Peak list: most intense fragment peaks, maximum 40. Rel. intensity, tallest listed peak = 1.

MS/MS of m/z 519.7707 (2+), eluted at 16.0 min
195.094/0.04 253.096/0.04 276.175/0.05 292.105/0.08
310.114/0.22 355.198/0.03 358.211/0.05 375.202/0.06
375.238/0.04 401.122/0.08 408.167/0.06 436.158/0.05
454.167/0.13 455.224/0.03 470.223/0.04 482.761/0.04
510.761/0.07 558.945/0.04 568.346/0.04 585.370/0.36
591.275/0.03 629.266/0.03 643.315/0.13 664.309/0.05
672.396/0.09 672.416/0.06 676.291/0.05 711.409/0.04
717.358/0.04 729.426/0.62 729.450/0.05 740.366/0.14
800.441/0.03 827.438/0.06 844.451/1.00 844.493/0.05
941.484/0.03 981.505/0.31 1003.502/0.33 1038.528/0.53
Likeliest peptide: GHDGSPLVTR
How sure: 99%
Alternatives: -
PTMs: none
Error: +1.4 ppm
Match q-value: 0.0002
What each peak is:
- 375.238: y3
- 585.370: y5
- 672.396: y6
- 729.426: y7
- 844.451: y8
- 981.505: y9
- 310.114: b3
- 454.167: b5
- 664.309: b7
- 358.211: y3-NH3
- 568.346: y5-NH3
- 711.409: y7-H2O
- 827.438: y8-NH3
- 292.105: b3-H2O
- 436.158: b5-H2O
- 510.761: precursor-H2O++
- 1038.528: precursor
- 355.198: internal GSPL

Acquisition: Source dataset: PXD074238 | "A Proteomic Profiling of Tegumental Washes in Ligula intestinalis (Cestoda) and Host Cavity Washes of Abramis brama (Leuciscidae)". Experimental condition: extract: PBS wash with protease inhibitors. The proteins had been digested by trypsin. What were the spectra measured on? timsTOF Pro.